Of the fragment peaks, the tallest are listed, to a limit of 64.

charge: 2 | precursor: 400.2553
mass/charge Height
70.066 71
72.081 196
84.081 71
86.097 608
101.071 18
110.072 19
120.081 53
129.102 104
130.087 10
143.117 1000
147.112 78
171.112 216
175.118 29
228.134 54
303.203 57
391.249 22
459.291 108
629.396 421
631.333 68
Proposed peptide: GLGLGVGVK
Match probability: 99%
Modifications: none; Calculated monoisotopic mass: 798.4963 Da; Matched intensity: 92%; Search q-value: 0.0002; Residues the ladder does not order: G1-L2, G5-V6, G7-V8
What each peak is: 147.11 y1 +K | 303.20 y3 +GV | 459.29 y5 +GV | 629.40 y7 +GL | 171.11 b2 +GL | 228.13 b3 +G | 129.10 y1-H2O | 130.09 y1-NH3 | 143.12 a2 | 391.25 p-H2O++ | 72.08 imm. V | 84.08 imm. K-NH3 | 86.10 imm. L/I

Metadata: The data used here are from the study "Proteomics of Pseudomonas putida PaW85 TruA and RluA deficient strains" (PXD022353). Biological source: Pseudomonas putida KT2440. Recorded for this sample: strain: PaW85 (KT2440 isogenic); material: whole cells; genotype: rluA deletion; medium: M9 glucose + casamino acids; time: mid-log phase. The digesting enzyme was trypsin. What were the spectra measured on? LTQ Orbitrap XL.